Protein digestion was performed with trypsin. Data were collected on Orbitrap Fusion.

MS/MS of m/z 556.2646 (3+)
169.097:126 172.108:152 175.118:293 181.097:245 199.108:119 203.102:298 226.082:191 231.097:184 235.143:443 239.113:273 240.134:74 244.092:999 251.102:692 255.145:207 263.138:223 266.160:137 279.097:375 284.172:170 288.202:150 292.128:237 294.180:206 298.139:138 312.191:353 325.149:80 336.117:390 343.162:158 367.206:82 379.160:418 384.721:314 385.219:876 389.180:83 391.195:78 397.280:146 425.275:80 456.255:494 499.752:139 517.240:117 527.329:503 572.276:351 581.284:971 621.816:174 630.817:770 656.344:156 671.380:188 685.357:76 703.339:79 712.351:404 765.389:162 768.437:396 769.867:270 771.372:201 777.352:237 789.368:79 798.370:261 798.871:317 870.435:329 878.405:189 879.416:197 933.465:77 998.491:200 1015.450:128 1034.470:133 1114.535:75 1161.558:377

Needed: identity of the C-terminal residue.
That is lysine (K).

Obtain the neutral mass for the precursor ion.
1665.772 Da [(m/z − 1.00728) × 3].

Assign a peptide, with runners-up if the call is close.
  AGDYVYQVDRDTHK 0.99

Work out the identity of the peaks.
- 226.08: b3-H2O
- 235.14: int. YV-CO
- 239.11: int. TH
- 244.09: b3
- 251.10: int. DY-CO
- 263.14: int. YV
- 266.16: y2-H2O
- 279.10: int. DY
- 284.17: y2
- 292.13: int. YQ
- 336.12: int. GDY
- 343.16: int. QVD
- 367.21: y3-H2O
- 385.22: y3
- 391.20: int. VYQ
- 499.75: y8++
- 572.28: y9-H2O++
- 581.28: y9++
- 621.82: y10-H2O++
- 630.82: y10++
- 656.34: y5
- 703.34: y11-H2O++
- 712.35: y11++
- 769.87: y12++
- 771.37: y6
- 789.37: y13-H2O++
- 798.37: y13++
- 798.87: y13++ isotope
- 870.44: y7
- 878.41: b8-H2O
- 879.42: b8-H2O isotope
- 998.49: y8
- 1161.56: y9